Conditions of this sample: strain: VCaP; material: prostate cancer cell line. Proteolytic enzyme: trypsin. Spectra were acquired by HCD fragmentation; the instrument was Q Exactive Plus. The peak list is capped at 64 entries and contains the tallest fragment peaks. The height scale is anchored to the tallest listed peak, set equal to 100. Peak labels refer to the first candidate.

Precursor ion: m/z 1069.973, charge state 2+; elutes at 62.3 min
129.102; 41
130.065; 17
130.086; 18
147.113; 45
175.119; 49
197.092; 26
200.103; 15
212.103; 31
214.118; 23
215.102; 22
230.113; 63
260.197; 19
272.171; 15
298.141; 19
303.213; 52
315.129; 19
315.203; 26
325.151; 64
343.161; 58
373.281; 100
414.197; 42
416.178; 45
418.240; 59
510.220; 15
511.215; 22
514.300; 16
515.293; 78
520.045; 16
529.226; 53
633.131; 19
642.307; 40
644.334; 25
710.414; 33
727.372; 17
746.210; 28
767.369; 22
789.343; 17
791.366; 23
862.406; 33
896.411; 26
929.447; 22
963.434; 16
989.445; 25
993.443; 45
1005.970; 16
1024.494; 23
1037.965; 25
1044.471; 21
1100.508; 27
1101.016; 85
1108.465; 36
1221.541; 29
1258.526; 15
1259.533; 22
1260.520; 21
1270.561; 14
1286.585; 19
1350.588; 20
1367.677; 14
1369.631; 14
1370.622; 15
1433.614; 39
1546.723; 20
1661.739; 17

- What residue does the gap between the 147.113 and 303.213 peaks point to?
  Peak-to-peak difference 156.100; matches arginine (R), residue mass 156.101.

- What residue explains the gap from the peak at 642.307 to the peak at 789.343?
  That is a gap of 147.036, so it matches methionine (M) with oxidation (residue mass 147.035).

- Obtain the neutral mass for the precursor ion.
  By the relation M = (m/z − 1.00728) × 2, M is 2137.931 Da.

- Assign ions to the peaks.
  129.102 y1-18, 130.086 y1-17, 147.113 y1, 197.092 b2-18, 200.103 internal-QA, 212.103 internal-TQ-18, 215.102 b2, 230.113 internal-TQ, 303.213 y2, 315.129 internal-QAD, 325.151 b3-18, 343.161 b3, 414.197 b4, 416.178 internal-TQAD, 418.240 y3, 511.215 b5-18, 515.293 y4, 529.226 b5, 642.307 b6, 644.334 y5, 727.372 y6-64, 789.343 b7, 791.366 y6, 862.406 y7, 929.447 y8-64, 993.443 y8, 1037.965 precursor-64^2+, 1044.471 y9-64, 1108.465 y9, 1221.541 y10, 1259.533 b11-18, 1260.520 b11-17, 1350.588 y11, 1546.723 y13-64, 1661.739 y14-64

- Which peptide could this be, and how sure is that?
  [Acetyl]-ATQADLM[Oxidation]ELDMAM[Oxidation]EPDRK [secure, 99%]

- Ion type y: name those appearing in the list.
  y1, y2, y3, y4, y5, y6, y7, y8, y9, y10 and y11.

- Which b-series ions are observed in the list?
  b2, b3, b4, b5, b6 and b7.